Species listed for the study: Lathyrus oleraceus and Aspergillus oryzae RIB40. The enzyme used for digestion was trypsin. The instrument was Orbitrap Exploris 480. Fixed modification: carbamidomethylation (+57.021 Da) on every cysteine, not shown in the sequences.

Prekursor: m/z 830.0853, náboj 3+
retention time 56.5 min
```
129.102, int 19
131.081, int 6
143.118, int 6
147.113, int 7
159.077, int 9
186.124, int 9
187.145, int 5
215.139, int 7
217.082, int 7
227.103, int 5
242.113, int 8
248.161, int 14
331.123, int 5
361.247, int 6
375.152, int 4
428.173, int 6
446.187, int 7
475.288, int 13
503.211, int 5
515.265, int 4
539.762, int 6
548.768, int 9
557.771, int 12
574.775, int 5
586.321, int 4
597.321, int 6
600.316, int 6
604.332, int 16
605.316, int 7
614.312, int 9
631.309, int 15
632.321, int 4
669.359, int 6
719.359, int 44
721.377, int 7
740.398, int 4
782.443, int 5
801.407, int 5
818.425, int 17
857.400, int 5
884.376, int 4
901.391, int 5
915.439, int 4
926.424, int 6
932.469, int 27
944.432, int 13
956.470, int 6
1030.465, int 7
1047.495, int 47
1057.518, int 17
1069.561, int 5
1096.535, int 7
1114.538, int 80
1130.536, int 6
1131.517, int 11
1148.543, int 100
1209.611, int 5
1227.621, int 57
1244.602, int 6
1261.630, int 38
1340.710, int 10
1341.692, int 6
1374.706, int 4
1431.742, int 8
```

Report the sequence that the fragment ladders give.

The precursor at m/z 830.0853, charge 3+, has a neutral mass of 2487.234 Da.

Take water plus a proton (19.018) as the start and read the y series from the C-terminus:
y1 147.113: +128.095 = K
y2 248.161: +101.048 = T
y3 361.247: +113.086 = L/I
y4 475.288: +114.041 = N
y5 604.332: +129.044 = E
y6 719.359: +115.027 = D
y7 818.425: +99.066 = V
y8 932.469: +114.044 = N
y9 1047.495: +115.026 = D
y10 1148.543: +101.048 = T
y11 1261.630: +113.087 = L/I
y12 1374.706: +113.076 = L/I
y13 1431.742: +57.036 = G
What is left from the last y ion to MH+: 1056.50 = an unassigned stretch

From the N-terminus, the b series, with one proton (1.007) as its origin:
b2 159.077: +158.070 = a gap, perhaps A + S, or G + T
b4 375.152: +216.075 = a gap, perhaps D + T, or E + S
b5 446.187: +71.035 = A
b6 503.211: +57.024 = G
b7 631.309: +128.098 = K
b9 857.400: +226.091 = a gap, perhaps E + P
b10 944.432: +87.032 = S
b11 1057.518: +113.086 = L/I
b12 1114.538: +57.020 = G
b13 1227.621: +113.083 = L/I
b14 1340.710: +113.089 = L/I

From these steps alone: <158.070><216.075>AGK<226.091>SLGLLTDNVDENLTK. I and L are not distinguished.

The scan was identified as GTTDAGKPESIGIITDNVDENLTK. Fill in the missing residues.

158.070 = GT (calculated 158.069)
216.075 = TD (calculated 216.075)
226.091 = PE (calculated 226.095)
The peptide's calculated mass is 2487.234 Da.

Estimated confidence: 0.99
Interpreted peaks: {"y1-H2O": 129.102, "a2": 131.081, "y1": 147.113, "b2": 159.077, "internal GK": 186.124, "internal IT-CO": 187.145, "internal IT": 215.139, "internal TD": 217.082, "internal PE": 227.103, "b3-H2O": 242.113, "y2": 248.161, "internal TDN": 331.123, "y3": 361.247, "b4": 375.152, "b5-H2O": 428.173, "b5": 446.187, "y4": 475.288, "b6": 503.211, "b12-H2O++": 548.768, "b12++": 557.771, "y10++": 574.775, "y5-H2O": 586.321, "internal PESIGI": 597.321, "y5": 604.332, "b13-H2O++": 605.316, "b13++": 614.312, "b7": 631.309, "y6": 719.359, "b15++": 721.377, "y7-NH3": 801.407, "y7": 818.425, "b9": 857.400, "y8-NH3": 915.439, "b10-H2O": 926.424, "y8": 932.469, "b10": 944.432, "y9-NH3": 1030.465, "y9": 1047.495, "b11": 1057.518, "b12-H2O": 1096.535, "b12": 1114.538, "y10-H2O": 1130.536, "y10-NH3": 1131.517, "y10": 1148.543, "b13-H2O": 1209.611, "b13": 1227.621, "y11-NH3": 1244.602, "y11": 1261.630, "b14": 1340.710, "y12": 1374.706, "y13": 1431.742}